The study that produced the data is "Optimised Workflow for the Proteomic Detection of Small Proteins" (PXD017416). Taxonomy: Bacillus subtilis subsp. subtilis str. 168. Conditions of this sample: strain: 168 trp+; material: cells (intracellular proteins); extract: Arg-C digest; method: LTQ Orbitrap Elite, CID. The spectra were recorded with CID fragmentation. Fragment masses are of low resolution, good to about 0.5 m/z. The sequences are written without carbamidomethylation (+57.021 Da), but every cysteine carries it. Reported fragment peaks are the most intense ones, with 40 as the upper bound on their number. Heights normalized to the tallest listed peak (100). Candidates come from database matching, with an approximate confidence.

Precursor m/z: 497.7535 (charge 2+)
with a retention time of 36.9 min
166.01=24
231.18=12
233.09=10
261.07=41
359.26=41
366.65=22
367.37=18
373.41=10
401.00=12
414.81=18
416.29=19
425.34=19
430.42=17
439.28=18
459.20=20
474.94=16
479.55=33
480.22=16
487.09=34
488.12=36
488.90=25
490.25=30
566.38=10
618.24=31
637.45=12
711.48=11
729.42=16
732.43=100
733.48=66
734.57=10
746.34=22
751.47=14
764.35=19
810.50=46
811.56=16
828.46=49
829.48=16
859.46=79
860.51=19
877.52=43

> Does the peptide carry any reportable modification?
No modifications to list.

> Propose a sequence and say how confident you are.
1. ENNFMKIV - 99%

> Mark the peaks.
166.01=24 ?
231.18=12 y2
233.09=10 ?
261.07=41 ?
359.26=41 y3
366.65=22 ?
367.37=18 ?
373.41=10 ?
401.00=12 ?
414.81=18 ?
416.29=19 ?
425.34=19 ?
430.42=17 ?
439.28=18 b7^2
459.20=20 ?
474.94=16 ?
479.55=33 ?
480.22=16 ?
487.09=34 ?
488.12=36 ?
488.90=25 ?
490.25=30 y4
566.38=10 ?
618.24=31 b5-H2O
637.45=12 y5
711.48=11 ?
729.42=16 ?
732.43=100 ?
733.48=66 ?
734.57=10 ?
746.34=22 b6-H2O
751.47=14 y6
764.35=19 b6
810.50=46 ?
811.56=16 ?
828.46=49 ?
829.48=16 ?
859.46=79 b7-H2O
860.51=19 b7-H2O M+1
877.52=43 b7

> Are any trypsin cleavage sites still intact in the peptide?
1 (after K6).

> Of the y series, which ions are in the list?
y2, y3, y4, y5 and y6.